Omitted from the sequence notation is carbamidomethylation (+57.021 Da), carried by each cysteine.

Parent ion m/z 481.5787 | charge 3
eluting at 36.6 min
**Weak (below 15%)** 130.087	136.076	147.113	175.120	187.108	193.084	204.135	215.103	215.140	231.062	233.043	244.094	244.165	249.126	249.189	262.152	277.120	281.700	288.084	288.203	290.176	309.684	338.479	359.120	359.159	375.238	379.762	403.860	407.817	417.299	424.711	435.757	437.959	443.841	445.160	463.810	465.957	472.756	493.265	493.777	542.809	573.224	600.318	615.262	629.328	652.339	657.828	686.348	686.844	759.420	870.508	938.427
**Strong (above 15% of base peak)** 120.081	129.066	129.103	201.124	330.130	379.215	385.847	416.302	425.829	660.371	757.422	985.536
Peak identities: y6 at 757.422; y6++ at 379.215; y3 at 416.302; y1-H2O at 129.103; internal DDV at 330.130; b2 at 129.066; y5 at 660.371; y8 at 985.536; y7++ at 435.757; internal GDD at 288.084; y12++ isotope at 686.844; y12++ at 686.348; y7 at 870.508; internal DV-CO at 187.108; internal DD at 231.062; b3 at 244.094; y9++ at 542.809; y11++ at 657.828; internal DDVD at 445.160; internal DV at 215.103; y10++ at 600.318; y8++ at 493.265; b4 at 359.120; y1-NH3 at 130.087; b6 at 573.224; y1 at 147.113
Candidate peptides: {"AGDDVDLPEDLRK": "99%"}
Mods: none; Calculated mass: 1441.7049 Da; Precursor mass error: +6.5 ppm; Explained intensity: 61%; Bonds covered: 10 of 12; Protein: Complexin-4 (CPLX4, Q7Z7G2); Residues: 96-108; Taxon: Homo sapiens

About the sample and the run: organism=Homo sapiens. Peptides were fragmented with HCD.